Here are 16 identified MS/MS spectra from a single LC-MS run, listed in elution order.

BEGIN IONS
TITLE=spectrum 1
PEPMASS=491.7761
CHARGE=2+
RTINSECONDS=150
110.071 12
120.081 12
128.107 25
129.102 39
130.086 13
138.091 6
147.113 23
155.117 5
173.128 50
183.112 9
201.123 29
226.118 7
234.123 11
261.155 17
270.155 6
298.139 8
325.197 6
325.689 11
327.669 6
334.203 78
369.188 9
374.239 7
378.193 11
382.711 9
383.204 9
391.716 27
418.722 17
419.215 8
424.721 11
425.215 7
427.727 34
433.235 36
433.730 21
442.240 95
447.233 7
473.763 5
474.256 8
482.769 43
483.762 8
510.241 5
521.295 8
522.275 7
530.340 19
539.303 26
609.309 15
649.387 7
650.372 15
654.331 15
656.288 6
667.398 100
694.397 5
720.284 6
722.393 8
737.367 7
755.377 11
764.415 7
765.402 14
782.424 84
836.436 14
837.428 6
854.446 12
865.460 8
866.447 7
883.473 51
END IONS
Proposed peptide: VTDHRINK (prob. 99%)
PTMs: none | Backbone bonds with an ion: 7 of 7
Ions assigned:
* 667.398 = y5
* 442.240 = y7^2
* 782.424 = y6
* 334.203 = y5^2
* 883.473 = y7
* 173.128 = a2
* 482.769 = precursor-18^2
* 129.102 = y1-18
* 433.235 = y7-18^2
* 201.123 = b2
* 391.716 = y6^2
* 147.113 = y1
* 433.730 = y7-17^2
* 530.340 = y4
* 418.722 = b7^2
* 261.155 = y2
* 650.372 = y5-17
* 609.309 = b5
* 765.402 = y6-17
* 836.436 = b7
* 130.086 = y1-17
* 110.071 = H immonium
* 325.689 = y5-17^2
* 383.204 = y6-17^2
* 382.711 = y6-18^2
* 183.112 = b2-18
* 298.139 = b3-18
* 521.295 = int(HRIN)
* 722.393 = b6
* 865.460 = y7-18
* 866.447 = y7-17
* 522.275 = int(DHRI)
* 374.239 = y3
* 764.415 = y6-18
* 694.397 = a6
* 510.241 = int(TDHR)

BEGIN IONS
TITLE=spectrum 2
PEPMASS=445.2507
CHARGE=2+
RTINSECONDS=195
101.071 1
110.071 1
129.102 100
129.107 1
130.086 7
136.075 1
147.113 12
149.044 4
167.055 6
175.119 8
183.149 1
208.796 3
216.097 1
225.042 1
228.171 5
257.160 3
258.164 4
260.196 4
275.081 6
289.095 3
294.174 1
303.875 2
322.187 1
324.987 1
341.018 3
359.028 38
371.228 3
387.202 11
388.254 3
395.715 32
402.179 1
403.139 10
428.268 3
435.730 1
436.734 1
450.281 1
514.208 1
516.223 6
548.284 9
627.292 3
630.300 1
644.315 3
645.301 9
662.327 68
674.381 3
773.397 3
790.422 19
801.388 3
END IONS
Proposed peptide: VKNC(cam)QLK (prob. 99%)
PTMs: carbamidomethylation on C4 | Backbone bonds with an ion: 6 of 6
Ions assigned:
* 129.102 = y1-18
* 662.327 = y5
* 395.715 = y6^2
* 790.422 = y6
* 147.113 = y1
* 387.202 = y6-17^2
* 403.139 = int(NC(cam)Q)
* 645.301 = y5-17
* 548.284 = y4
* 130.086 = y1-17
* 275.081 = int(NC(cam))
* 516.223 = int(NC(cam)QL)
* 228.171 = b2
* 260.196 = y2
* 388.254 = y3
* 371.228 = y3-17
* 773.397 = y6-17
* 289.095 = int(C(cam)Q)
* 630.300 = b5
* 101.071 = Q immonium
* 436.734 = precursor-17^2
* 402.179 = int(C(cam)QL)

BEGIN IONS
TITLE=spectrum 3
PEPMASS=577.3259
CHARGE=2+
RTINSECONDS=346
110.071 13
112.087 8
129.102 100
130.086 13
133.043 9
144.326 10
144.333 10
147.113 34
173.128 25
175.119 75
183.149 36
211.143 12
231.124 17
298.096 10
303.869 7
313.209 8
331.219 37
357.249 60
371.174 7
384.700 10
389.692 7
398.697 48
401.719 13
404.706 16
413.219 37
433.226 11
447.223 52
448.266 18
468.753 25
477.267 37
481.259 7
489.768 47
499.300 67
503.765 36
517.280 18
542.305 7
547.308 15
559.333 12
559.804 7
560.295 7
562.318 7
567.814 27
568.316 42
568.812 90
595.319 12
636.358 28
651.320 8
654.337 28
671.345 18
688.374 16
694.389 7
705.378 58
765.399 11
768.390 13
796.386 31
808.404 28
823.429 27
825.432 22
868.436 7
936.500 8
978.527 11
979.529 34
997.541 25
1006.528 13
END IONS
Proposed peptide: SIKHEVERR (prob. 99%)
PTMs: none | Backbone bonds with an ion: 7 of 8
Ions assigned:
* 568.812 = precursor-17^2
* 175.119 = y1
* 568.316 = precursor-18^2
* 331.219 = y2
* 477.267 = y7^2
* 413.219 = y6^2
* 979.529 = b8
* 808.404 = y6-17
* 823.429 = b7
* 173.128 = a2
* 468.753 = y7-17^2
* 825.432 = y6
* 448.266 = b4-18
* 671.345 = y5-17
* 404.706 = y6-17^2
* 688.374 = y5
* 110.071 = H immonium
* 595.319 = b5
* 559.333 = y4
* 112.087 = R-17 immonium
* 313.209 = y2-18
* 936.500 = y7-17
* 542.305 = y4-17
* 481.259 = b8-18^2
* 694.389 = b6

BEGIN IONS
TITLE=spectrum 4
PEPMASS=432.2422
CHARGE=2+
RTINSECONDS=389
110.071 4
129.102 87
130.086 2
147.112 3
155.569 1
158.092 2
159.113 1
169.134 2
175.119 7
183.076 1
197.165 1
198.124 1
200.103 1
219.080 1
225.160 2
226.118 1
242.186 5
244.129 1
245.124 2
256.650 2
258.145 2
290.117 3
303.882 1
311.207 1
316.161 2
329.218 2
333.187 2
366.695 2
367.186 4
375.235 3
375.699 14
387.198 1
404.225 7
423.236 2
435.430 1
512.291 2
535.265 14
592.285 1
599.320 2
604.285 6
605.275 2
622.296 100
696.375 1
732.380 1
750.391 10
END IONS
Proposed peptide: IKSMAASR (prob. 99%)
PTMs: none | Backbone bonds with an ion: 6 of 7
Ions assigned:
* 622.296 = y6
* 535.265 = y5
* 375.699 = y7^2
* 750.391 = y7
* 404.225 = y4
* 175.119 = y1
* 604.285 = y6-18
* 242.186 = b2
* 367.186 = y7-17^2
* 290.117 = int(SMA)
* 366.695 = y7-18^2
* 333.187 = y3
* 423.236 = precursor-18^2
* 245.124 = y2-17
* 158.092 = y1-17
* 316.161 = y3-17
* 605.275 = y6-17
* 329.218 = b3
* 225.160 = b2-17
* 219.080 = int(SM)
* 387.198 = y4-17
* 311.207 = b3-18
* 732.380 = y7-18

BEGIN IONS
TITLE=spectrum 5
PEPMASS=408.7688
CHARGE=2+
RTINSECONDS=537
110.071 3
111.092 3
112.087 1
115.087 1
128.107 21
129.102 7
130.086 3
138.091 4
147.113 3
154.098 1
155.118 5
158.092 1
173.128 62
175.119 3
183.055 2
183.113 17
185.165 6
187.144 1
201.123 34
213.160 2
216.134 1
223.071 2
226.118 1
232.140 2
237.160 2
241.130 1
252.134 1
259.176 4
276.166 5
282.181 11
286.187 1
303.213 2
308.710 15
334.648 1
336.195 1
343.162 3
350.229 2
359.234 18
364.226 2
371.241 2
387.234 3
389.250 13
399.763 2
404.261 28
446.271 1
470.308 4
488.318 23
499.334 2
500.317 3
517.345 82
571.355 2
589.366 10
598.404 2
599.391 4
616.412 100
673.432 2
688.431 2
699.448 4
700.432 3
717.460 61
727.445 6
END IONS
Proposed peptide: VTVITRK (prob. 99%)
PTMs: none | Backbone bonds with an ion: 6 of 6
Ions assigned:
* 616.412 = y5
* 517.345 = y4
* 173.128 = a2
* 717.460 = y6
* 201.123 = b2
* 404.261 = y3
* 359.234 = y6^2
* 183.113 = b2-18
* 308.710 = y5^2
* 282.181 = b3-18
* 129.102 = y1-18
* 185.165 = int(VI-28)
* 599.391 = y5-17
* 259.176 = y4^2
* 470.308 = int(VITR)
* 699.448 = y6-18
* 387.234 = y3-17
* 147.113 = y1
* 500.317 = y4-17
* 130.086 = y1-17
* 700.432 = y6-17
* 399.763 = precursor-18^2
* 371.241 = int(ITR)
* 213.160 = int(VI)
* 303.213 = y2
* 499.334 = y4-18
* 350.229 = y6-18^2
* 598.404 = y5-18
* 112.087 = R-17 immonium
* 286.187 = y2-17

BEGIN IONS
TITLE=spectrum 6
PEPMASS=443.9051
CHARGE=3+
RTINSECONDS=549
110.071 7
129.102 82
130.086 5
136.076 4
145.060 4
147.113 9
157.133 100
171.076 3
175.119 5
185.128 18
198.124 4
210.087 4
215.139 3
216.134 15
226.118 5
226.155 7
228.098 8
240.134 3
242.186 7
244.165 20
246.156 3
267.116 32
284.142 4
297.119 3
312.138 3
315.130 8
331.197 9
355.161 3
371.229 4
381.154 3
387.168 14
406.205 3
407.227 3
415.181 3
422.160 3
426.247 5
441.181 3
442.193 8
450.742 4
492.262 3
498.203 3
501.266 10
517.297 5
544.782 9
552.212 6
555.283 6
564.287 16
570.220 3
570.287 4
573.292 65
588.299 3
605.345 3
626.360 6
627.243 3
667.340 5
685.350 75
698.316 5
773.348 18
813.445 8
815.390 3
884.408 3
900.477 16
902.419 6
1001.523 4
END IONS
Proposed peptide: AIGSTSKPQESPK (prob. 99%)
PTMs: none | Backbone bonds with an ion: 10 of 12
Ions assigned:
* 157.133 = a2
* 129.102 = y1-18
* 685.350 = y6
* 573.292 = y11^2
* 244.165 = y2
* 185.128 = b2
* 564.287 = y11-18^2
* 900.477 = y8
* 216.134 = int(SK)
* 501.266 = y9^2
* 331.197 = y3
* 147.113 = y1
* 544.782 = y10^2
* 813.445 = y7
* 442.193 = int(PQES)
* 226.155 = y2-18
* 667.340 = y6-18
* 226.118 = int(PQ)
* 130.086 = y1-17
* 450.742 = y8^2
* 1001.523 = y9
* 198.124 = int(PQ-28)
* 570.287 = y5-18
* 145.060 = int(GS)
* 355.161 = int(PQE)
* 407.227 = y7^2
* 492.262 = y9-18^2
* 588.299 = y5

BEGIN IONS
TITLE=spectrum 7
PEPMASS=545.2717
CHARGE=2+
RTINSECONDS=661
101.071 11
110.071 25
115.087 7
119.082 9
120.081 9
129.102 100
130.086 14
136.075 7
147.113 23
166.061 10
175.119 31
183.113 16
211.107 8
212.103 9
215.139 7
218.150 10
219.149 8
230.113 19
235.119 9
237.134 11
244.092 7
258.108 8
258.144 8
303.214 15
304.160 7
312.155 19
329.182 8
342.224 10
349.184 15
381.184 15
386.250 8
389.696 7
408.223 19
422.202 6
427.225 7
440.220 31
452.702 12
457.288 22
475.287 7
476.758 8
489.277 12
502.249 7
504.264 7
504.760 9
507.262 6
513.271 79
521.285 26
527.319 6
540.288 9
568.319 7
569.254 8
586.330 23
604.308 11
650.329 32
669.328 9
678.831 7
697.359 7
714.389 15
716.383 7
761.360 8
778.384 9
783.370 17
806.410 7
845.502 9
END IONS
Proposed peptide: (pyro)-QVTQEAM(ox)RK (prob. 99%)
PTMs: cyclisation to pyroglutamate on the N-terminus and oxidation on M7 | Backbone bonds with an ion: 6 of 8
Ions assigned:
* 129.102 = y1-18
* 513.271 = precursor-64^2
* 650.329 = y5
* 440.220 = b4
* 521.285 = y4
* 586.330 = y5-64
* 147.113 = y1
* 457.288 = y4-64
* 312.155 = b3
* 183.113 = a2
* 714.389 = y6-64
* 381.184 = y6-17^2
* 303.214 = y2
* 130.086 = y1-17
* 101.071 = Q immonium
* 778.384 = y6
* 211.107 = b2
* 386.250 = y3-64
* 761.360 = y6-17
* 569.254 = b5
* 329.182 = int(VTQ)
* 389.696 = y6^2
* 504.264 = y4-17
* 422.202 = b4-18

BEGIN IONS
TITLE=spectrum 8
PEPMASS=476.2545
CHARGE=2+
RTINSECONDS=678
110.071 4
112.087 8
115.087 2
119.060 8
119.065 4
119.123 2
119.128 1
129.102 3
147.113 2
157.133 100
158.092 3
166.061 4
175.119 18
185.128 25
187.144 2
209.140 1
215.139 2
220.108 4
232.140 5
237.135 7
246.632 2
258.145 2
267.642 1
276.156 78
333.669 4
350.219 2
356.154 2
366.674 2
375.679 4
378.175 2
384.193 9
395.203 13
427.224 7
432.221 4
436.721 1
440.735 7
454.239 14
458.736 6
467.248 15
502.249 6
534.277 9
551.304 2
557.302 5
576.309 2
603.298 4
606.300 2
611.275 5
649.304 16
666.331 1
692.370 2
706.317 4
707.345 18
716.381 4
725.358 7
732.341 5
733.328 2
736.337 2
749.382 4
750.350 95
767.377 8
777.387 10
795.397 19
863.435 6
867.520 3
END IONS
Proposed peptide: AITDRYGR (prob. 99%)
PTMs: none | Backbone bonds with an ion: 7 of 7
Ions assigned:
* 157.133 = a2
* 750.350 = y6-17
* 276.156 = y4^2
* 185.128 = b2
* 175.119 = y1
* 649.304 = y5-17
* 467.248 = precursor-18^2
* 395.203 = y3
* 777.387 = b7
* 384.193 = y6^2
* 534.277 = y4-17
* 112.087 = R-17 immonium
* 767.377 = y6
* 440.735 = y7^2
* 863.435 = y7-17
* 557.302 = b5
* 232.140 = y2
* 432.221 = y7-17^2
* 333.669 = y5^2
* 375.679 = y6-17^2
* 158.092 = y1-17
* 378.175 = y3-17
* 551.304 = y4
* 215.139 = int(IT)
* 187.144 = int(IT-28)
* 666.331 = y5
* 267.642 = y4-17^2
Likely co-fragmented peptide: VHLTPEEK/2 at m/z 476.76, with y1 147.113, b2 237.135, b3 350.219, y4 502.249, y5 603.298, y6 716.381

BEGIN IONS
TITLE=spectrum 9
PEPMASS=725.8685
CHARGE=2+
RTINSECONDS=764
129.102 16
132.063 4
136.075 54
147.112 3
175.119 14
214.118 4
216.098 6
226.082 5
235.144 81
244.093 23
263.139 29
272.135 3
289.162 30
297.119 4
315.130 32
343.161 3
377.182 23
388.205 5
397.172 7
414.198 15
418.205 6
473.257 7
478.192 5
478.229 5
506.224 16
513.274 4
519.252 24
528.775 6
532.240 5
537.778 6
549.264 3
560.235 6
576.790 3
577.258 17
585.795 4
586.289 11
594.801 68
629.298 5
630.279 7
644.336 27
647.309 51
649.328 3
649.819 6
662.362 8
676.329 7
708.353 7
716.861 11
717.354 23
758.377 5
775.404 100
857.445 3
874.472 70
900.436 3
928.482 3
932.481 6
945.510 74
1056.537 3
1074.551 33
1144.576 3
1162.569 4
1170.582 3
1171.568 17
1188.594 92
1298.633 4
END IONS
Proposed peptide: YVNEAVKQTENR (prob. 99%)
PTMs: none | Backbone bonds with an ion: 11 of 11
Ions assigned:
* 775.404 = y6
* 1188.594 = y10
* 235.144 = a2
* 945.510 = y8
* 874.472 = y7
* 594.801 = y10^2
* 136.075 = Y immonium
* 647.309 = y5
* 1074.551 = y9
* 315.130 = int(NEA)
* 289.162 = y2
* 263.139 = b2
* 644.336 = y11^2
* 519.252 = y4
* 244.093 = int(NE)
* 717.354 = precursor-17^2
* 377.182 = b3
* 577.258 = b5
* 1171.568 = y10-17
* 506.224 = b4
* 414.198 = int(VNEA)
* 175.119 = y1
* 586.289 = y10-17^2
* 716.861 = precursor-18^2
* 630.279 = y5-17
* 473.257 = y8^2
* 676.329 = b6
* 537.778 = y9^2
* 216.098 = int(NE-28)
* 560.235 = b5-17
* 418.205 = y3
* 932.481 = b8
* 528.775 = y9-18^2
* 629.298 = y5-18
* 226.082 = int(NE-18)
* 388.205 = y6^2
* 758.377 = y6-17
* 478.229 = a4
* 585.795 = y10-18^2
* 214.118 = int(VN)
* 297.119 = int(NEA-18)
* 1162.569 = b10
* 272.135 = y2-17
* 857.445 = y7-17
* 928.482 = y8-17
* 549.264 = a5
* 1170.582 = y10-18
* 343.161 = int(VNE)
* 1056.537 = y9-18

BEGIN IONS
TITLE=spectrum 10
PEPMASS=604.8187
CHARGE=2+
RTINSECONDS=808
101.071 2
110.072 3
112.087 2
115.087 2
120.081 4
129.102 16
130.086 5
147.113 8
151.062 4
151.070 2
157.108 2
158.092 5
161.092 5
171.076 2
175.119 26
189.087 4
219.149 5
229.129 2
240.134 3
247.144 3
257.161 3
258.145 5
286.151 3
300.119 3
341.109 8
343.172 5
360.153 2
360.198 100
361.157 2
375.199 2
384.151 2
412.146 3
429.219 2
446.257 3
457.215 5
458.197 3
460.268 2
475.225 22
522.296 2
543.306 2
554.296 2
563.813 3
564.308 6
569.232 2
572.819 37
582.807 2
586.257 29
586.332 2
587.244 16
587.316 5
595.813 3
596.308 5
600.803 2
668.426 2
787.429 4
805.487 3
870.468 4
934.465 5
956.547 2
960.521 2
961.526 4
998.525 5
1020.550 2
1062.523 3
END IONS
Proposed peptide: TSELRLSM(ox)QK (prob. 90%)
PTMs: oxidation on M8 | Backbone bonds with an ion: 7 of 9
Ions assigned:
* 572.819 = precursor-64^2
* 129.102 = y1-18
* 147.113 = y1
* 934.465 = b8
* 596.308 = precursor-17^2
* 587.316 = b5
* 161.092 = a2
* 258.145 = y2-17
* 998.525 = b9-64
* 130.086 = y1-17
* 189.087 = b2
* 870.468 = b8-64
* 787.429 = b7
* 595.813 = precursor-18^2
* 300.119 = b3-18
* 1062.523 = b9
* 257.161 = y2-18
* 446.257 = y7^2
* 101.071 = Q immonium
* 1020.550 = y8
* 112.087 = R-17 immonium
* 956.547 = y8-64
* 522.296 = y9-64^2
* 171.076 = b2-18
* 554.296 = y9^2

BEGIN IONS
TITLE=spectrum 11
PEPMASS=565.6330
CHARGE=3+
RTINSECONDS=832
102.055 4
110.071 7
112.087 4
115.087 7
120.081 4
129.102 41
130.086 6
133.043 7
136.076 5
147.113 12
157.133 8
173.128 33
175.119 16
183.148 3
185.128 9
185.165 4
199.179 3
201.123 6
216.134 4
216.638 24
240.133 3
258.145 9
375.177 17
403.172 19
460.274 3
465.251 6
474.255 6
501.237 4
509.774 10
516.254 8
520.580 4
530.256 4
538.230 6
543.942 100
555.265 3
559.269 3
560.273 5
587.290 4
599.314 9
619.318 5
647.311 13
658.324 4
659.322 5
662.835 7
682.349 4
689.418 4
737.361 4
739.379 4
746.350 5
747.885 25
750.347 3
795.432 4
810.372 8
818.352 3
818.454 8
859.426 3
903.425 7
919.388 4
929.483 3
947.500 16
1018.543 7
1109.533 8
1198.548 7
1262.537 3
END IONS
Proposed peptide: SLGLSKGNKYSAQGER (prob. 99%)
PTMs: none | Backbone bonds with an ion: 9 of 15
Ions assigned:
* 173.128 = a2
* 747.885 = y14^2
* 175.119 = y1
* 647.311 = y6
* 258.145 = b3
* 1109.533 = y10
* 810.372 = y7
* 662.835 = y12^2
* 201.123 = b2
* 560.273 = y5
* 619.318 = y11^2
* 136.076 = Y immonium
* 102.055 = E immonium
* 739.379 = y14-17^2
* 112.087 = R-17 immonium
* 240.133 = b3-18
* 555.265 = y10^2
Likely co-fragmented peptide: LAEETKALEK/2 at m/z 566.32, with y1 147.113, b2 185.128, y4 460.274, y6 689.418, y8 947.500, y9 1018.543

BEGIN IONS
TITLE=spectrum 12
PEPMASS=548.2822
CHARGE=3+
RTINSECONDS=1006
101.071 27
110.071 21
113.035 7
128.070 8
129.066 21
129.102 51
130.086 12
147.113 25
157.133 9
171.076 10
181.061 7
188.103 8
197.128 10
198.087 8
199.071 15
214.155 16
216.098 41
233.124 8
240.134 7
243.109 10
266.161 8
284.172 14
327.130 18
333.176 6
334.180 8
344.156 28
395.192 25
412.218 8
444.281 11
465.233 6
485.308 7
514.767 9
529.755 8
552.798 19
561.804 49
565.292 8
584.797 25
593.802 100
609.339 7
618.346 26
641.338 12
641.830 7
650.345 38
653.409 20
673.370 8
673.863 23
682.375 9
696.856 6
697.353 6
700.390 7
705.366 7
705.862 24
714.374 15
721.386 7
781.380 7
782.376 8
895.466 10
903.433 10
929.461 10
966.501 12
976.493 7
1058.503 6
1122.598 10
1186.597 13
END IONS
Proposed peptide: TNQIGTVNDRLM(ox)HK (prob. 99%)
PTMs: oxidation on M12 | Backbone bonds with an ion: 9 of 13
Ions assigned:
* 593.802 = y10^2
* 129.102 = y1-18
* 561.804 = y10-64^2
* 216.098 = b2
* 650.345 = y11^2
* 344.156 = b3
* 101.071 = Q immonium
* 618.346 = y11-64^2
* 584.797 = y10-18^2
* 147.113 = y1
* 705.862 = y12-17^2
* 110.071 = H immonium
* 327.130 = b3-17
* 714.374 = b7
* 199.071 = b2-17
* 284.172 = y2
* 1186.597 = y10
* 130.086 = y1-17
* 641.338 = y11-18^2
* 243.109 = int(NQ)
* 929.461 = y7
* 1122.598 = y10-64
* 514.767 = y8^2
* 266.161 = y2-18
* 188.103 = a2
* 565.292 = y9^2
* 198.087 = b2-18
* 700.390 = y5
* 705.366 = y12-18^2
* 641.830 = y11-17^2
* 465.233 = y7^2
* 697.353 = b7-17

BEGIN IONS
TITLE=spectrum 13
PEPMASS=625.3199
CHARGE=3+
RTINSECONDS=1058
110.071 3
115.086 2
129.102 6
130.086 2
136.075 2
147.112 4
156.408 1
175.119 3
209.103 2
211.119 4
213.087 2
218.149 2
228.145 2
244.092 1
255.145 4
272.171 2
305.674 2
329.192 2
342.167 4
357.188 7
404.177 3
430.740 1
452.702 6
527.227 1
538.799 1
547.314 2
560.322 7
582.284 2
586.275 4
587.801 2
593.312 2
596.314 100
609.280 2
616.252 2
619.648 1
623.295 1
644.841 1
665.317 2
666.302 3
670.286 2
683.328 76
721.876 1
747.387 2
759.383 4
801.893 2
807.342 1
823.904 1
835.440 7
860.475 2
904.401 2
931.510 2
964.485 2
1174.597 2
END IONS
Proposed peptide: AREPRPGLAQDPPGC(cam)PR (prob. 99%)
PTMs: carbamidomethylation on C15 | Backbone bonds with an ion: 9 of 16
Ions assigned:
* 596.314 = b11^2
* 683.328 = y6
* 357.188 = b3
* 759.383 = y14^2
* 586.275 = y5
* 211.119 = b2-17
* 255.145 = y2-17
* 342.167 = y6^2
* 666.302 = y6-17
* 175.119 = y1
* 1174.597 = b11-17
* 860.475 = b8-17
* 272.171 = y2
* 931.510 = b9-17
* 228.145 = b2
* 582.284 = int(PGLAQD)
* 305.674 = b5^2
* 747.387 = b7-17
* 329.192 = a3
* 801.893 = b15^2
* 593.312 = b5-17
* 213.087 = int(DP)
* 587.801 = b11-17^2
* 823.904 = y15^2
* 644.841 = b12^2
* 721.876 = b14^2
* 538.799 = b10^2
* 430.740 = b8-17^2
* 619.648 = precursor-17^3
* 244.092 = int(QD)

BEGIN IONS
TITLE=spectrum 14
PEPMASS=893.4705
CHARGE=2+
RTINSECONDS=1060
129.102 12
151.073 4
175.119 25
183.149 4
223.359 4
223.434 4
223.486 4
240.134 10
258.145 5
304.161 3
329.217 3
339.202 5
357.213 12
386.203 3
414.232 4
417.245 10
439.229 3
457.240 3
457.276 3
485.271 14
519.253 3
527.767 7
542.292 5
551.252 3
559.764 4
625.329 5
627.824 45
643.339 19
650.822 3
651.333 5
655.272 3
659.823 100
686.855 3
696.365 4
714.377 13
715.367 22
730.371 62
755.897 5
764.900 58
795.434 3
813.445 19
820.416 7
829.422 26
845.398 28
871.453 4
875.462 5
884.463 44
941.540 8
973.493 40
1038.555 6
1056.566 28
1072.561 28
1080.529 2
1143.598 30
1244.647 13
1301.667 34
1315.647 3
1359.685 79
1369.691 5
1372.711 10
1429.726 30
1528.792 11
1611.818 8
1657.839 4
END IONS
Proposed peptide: KEVGAGTAVKDSPEIER (prob. 99%)
PTMs: none | Backbone bonds with an ion: 15 of 16
Ions assigned:
* 730.371 = y6
* 764.900 = y15^2
* 884.463 = precursor-18^2
* 973.493 = y8
* 1301.667 = y12
* 1429.726 = y14
* 1143.598 = b12
* 1056.566 = b11
* 845.398 = y7
* 1072.561 = y9
* 829.422 = y16^2
* 175.119 = y1
* 715.367 = y14^2
* 643.339 = b7
* 813.445 = b9
* 485.271 = b5
* 1244.647 = y11
* 714.377 = b8
* 357.213 = b3
* 1528.792 = y15
* 1372.711 = y13
* 240.134 = b2-18
* 417.245 = y3
* 1611.818 = b16
* 941.540 = b10
* 820.416 = y16-18^2
* 1038.555 = b11-18
* 258.145 = b2
* 339.202 = b3-18
* 542.292 = b6
* 755.897 = y15-18^2
* 1369.691 = b14
* 651.333 = y12^2
* 625.329 = b7-18
* 414.232 = b4
* 696.365 = b8-18
* 1657.839 = y16
* 795.434 = b9-18
* 686.855 = y13^2
* 304.161 = y2
* 457.276 = a5
* 329.217 = a3

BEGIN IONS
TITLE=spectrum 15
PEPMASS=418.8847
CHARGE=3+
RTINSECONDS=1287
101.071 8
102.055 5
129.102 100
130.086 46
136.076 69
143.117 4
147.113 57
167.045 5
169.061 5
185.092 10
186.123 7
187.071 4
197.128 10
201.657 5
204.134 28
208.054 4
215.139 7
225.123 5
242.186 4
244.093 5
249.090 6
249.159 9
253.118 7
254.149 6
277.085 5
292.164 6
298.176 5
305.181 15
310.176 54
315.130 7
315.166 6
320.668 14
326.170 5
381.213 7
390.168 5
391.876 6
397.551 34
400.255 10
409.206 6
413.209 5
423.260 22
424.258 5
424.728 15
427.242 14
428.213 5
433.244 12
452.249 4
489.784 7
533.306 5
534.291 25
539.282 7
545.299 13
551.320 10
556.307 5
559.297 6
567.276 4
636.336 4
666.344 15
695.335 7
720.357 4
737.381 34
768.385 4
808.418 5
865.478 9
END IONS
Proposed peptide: M(ox)ELKADQLYK (prob. 99%)
PTMs: oxidation on M1 | Backbone bonds with an ion: 8 of 9
Ions assigned:
* 129.102 = y1-18
* 136.076 = Y immonium
* 147.113 = y1
* 310.176 = y2
* 130.086 = y1-17
* 737.381 = y6
* 397.551 = precursor-64^3
* 534.291 = y4-17
* 423.260 = y3
* 666.344 = y5
* 424.728 = y7-17^2
* 545.299 = y9-18^2
* 433.244 = y7^2
* 551.320 = y4
* 865.478 = y7
* 101.071 = Q immonium
* 315.130 = int(ADQ)
* 489.784 = y8^2
* 292.164 = y2-18
* 315.166 = int(KAD)
* 249.090 = a2
* 428.213 = int(ADQL)
* 533.306 = y4-18
* 326.170 = b3-64
* 390.168 = b3
* 244.093 = int(DQ)
* 413.209 = precursor-17^3
* 102.055 = E immonium
* 277.085 = b2
* 720.357 = y6-17
* 187.071 = int(AD)
* 242.186 = int(LK)
* 768.385 = b7-64

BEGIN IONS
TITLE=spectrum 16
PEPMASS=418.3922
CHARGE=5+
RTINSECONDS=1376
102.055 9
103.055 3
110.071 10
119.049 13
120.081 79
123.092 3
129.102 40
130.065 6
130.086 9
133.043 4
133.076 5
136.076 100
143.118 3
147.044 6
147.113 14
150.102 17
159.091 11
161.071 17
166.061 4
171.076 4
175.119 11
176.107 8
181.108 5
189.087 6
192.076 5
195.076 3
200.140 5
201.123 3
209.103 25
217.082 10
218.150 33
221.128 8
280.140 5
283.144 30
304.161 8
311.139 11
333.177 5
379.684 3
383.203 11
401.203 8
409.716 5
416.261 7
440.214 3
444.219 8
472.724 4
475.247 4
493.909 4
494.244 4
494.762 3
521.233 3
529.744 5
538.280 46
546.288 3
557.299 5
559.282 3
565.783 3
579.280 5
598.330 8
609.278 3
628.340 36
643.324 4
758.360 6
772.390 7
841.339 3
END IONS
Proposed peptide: YFTDEM(ox)KVNWC(cam)HKDAK (prob. 99%)
PTMs: oxidation on M6 and carbamidomethylation on C11 | Backbone bonds with an ion: 10 of 15
Ions assigned:
* 136.076 = Y immonium
* 120.081 = F immonium
* 129.102 = y1-18
* 218.150 = y2
* 283.144 = a2
* 147.113 = y1
* 311.139 = b2
* 159.091 = W immonium
* 217.082 = int(TD)
* 110.071 = H immonium
* 130.086 = y1-17
* 102.055 = E immonium
* 598.330 = y5
* 758.360 = y6
* 189.087 = int(TD-28)
* 529.744 = y8^2
* 333.177 = y3
* 200.140 = y2-18
* 579.280 = y9^2
* 643.324 = y10^2
* 133.043 = C(cam) immonium
* 472.724 = y7^2
* 521.233 = y8-17^2
* 201.123 = y2-17
* 379.684 = y6^2

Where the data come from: Biological source: Homo sapiens. Sample conditions: material: right atrium biopsy; clinical group: mitral valve regurgitation; fraction: 11. Digestion enzyme: trypsin. The instrument was Q Exactive, and the fragmentation method was HCD.